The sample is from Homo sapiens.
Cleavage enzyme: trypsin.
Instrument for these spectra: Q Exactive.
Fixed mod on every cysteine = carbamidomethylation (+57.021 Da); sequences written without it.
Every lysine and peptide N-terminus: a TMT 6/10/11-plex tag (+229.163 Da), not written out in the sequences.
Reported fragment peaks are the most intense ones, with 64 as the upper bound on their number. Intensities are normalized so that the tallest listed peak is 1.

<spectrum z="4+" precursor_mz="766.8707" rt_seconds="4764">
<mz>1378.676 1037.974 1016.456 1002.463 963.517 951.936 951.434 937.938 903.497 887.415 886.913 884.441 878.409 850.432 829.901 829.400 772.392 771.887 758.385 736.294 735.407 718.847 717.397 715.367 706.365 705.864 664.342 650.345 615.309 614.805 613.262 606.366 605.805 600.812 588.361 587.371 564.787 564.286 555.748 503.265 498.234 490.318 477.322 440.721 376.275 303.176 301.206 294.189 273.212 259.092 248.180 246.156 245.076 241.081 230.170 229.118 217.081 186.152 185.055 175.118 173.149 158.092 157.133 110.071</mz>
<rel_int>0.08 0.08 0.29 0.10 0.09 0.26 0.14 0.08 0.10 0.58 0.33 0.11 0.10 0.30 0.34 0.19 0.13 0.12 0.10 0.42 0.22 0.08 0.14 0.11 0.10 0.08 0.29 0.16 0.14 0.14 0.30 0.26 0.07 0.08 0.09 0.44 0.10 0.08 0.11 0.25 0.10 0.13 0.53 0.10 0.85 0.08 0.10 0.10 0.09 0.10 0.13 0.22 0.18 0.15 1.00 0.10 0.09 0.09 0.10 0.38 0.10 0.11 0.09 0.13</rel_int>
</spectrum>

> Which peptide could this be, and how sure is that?
  ASN(+0.98)GNARPETVTNDDEEALDEETK (strong, 95%)

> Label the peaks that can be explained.
tag ion (230.170) | a1+ (273.212) | b1+ (301.206) | y1+ (376.275) | y2+ (477.322) | b3+ (503.265) | b9++ (564.286) | b9++ 13C (564.787) | b10-H2O++ (605.805) | y3+ (606.366) | b10++ (614.805) | b10++ 13C (615.309) | b11++ (664.342) | b12-H2O++ (705.864) | b12-H2O++ 13C (706.365) | y4-H2O+ (717.397) | y4+ (735.407) | b13++ (771.887) | b13++ 13C (772.392) | b14++ (829.400) | b14++ 13C (829.901) | y5+ (850.432) | b7-NH3+ (884.441) | b15++ (886.913) | b15++ 13C (887.415) | b16++ (951.434) | b16++ 13C (951.936) | y6+ (963.517)

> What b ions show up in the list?
b1, b3, b9, b10, b11, b13, b14, b15 and b16.